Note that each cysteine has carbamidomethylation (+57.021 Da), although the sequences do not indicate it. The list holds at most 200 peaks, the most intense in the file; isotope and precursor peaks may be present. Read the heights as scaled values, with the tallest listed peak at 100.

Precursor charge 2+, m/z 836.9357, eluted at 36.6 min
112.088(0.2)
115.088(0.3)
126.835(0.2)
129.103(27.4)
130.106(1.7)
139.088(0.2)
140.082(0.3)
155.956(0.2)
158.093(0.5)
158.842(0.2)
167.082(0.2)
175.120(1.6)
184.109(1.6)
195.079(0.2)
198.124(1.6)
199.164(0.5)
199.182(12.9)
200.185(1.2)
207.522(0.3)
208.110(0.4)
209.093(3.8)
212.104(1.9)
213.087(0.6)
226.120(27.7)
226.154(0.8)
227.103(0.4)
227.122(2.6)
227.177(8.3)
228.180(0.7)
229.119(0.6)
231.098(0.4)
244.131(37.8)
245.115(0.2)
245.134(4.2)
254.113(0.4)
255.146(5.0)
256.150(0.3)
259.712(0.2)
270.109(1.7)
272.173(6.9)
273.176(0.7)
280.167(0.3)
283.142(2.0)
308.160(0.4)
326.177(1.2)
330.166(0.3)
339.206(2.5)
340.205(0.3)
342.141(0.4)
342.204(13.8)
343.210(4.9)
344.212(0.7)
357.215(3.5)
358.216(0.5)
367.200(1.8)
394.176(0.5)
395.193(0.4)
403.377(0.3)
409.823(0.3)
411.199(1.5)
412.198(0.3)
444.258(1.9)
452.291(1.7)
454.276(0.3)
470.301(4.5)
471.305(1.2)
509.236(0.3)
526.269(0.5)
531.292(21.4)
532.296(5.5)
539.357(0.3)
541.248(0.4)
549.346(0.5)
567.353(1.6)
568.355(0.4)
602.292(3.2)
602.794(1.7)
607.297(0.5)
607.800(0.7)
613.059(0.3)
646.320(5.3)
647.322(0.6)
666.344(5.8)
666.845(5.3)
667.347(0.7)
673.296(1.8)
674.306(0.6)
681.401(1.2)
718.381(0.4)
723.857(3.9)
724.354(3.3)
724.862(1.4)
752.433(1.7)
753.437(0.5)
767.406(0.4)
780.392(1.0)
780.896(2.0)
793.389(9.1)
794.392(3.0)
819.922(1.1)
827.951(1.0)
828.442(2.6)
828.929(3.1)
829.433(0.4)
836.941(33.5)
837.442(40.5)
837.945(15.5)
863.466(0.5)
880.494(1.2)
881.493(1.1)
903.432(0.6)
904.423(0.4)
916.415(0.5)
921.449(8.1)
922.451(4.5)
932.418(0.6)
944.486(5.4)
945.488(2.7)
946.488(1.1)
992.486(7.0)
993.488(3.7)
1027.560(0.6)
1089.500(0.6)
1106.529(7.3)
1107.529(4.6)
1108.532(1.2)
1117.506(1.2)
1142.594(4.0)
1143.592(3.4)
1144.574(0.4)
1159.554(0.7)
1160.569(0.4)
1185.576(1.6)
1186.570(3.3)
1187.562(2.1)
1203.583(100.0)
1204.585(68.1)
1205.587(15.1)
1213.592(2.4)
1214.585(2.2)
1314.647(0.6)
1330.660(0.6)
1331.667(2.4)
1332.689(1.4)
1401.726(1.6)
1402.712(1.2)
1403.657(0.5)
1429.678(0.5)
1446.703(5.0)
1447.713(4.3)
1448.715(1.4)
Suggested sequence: LLDKPNAQFDSTAPR (99%)
Modified residues: none
Calculated mass: 1671.8580 Da
Mass error: -0.7 ppm
Matched intensity: 81%
Backbone bonds with an ion: 14 of 14
Source protein: Galactosylgalactosylxylosylprotein 3-beta-glucuronosyltransferase 3 (B3GAT3, O94766)
Species: Homo sapiens
Measured neutral mass: 1671.857 Da
Annotation: 175.120: y1, 272.173: y2, 444.258: y4, 531.292: y5, 646.320: y6, 793.389: y7, 921.449: y8, 992.486: y9, 1106.529: y10, 1203.583: y11, 602.292: y11^2, 1331.667: y12, 666.344: y12^2, 1446.703: y13, 723.857: y13^2, 780.392: y14^2, 227.177: b2, 342.204: b3, 470.301: b4, 567.353: b5, 681.401: b6, 752.433: b7, 880.494: b8, 1027.560: b9, 1142.594: b10, 1330.660: b12, 158.093: y1-NH3, 255.146: y2-NH3, 903.432: y8-H2O, 904.423: y8-NH3, 1089.500: y10-NH3, 1185.576: y11-H2O, 1314.647: y12-NH3, 1429.678: y13-NH3, 452.291: b4-H2O, 549.346: b5-H2O, 863.466: b8-NH3, 199.182: a2, 539.357: a5, 836.941: parent^2, 184.109: int(PN-CO), 212.104: int(PN), 226.154: int(KP), 229.119: int(LD), 244.131: int(DK), 283.142: int(PNA), 357.215: int(LDK), 411.199: int(PNAQ), 673.296: int(PNAQFD), 112.088: imm R-NH3, 200.185: a2 iso1, 228.180: b2 iso1, 245.134: int(DK) iso1, 256.150: y2-NH3 iso1, 273.176: y2 iso1, 343.210: b3 iso1, 344.212: b3 iso2, 358.216: int(LDK) iso1, 412.198: int(PNAQ) iso1, 471.305: b4 iso1, 532.296: y5 iso1, 568.355: b5 iso1, 602.794: y11^2 iso1, 647.322: y6 iso1, 666.845: y12^2 iso1, 667.347: y12^2 iso2, 724.354: y13^2 iso1, 724.862: y13^2 iso2, 753.437: b7 iso1, 794.392: y7 iso1, 837.442: parent^2 iso1, 837.945: parent^2 iso2, 881.493: b8 iso1, 922.451: y8 iso1, 993.488: y9 iso1, 1107.529: y10 iso1, 1108.532: y10 iso2, 1143.592: b10 iso1, 1204.585: y11 iso1, 1205.587: y11 iso2, 1447.713: y13 iso1, 1448.715: y13 iso2

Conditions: The sample was obtained from Homo sapiens. Which fragmentation method? HCD.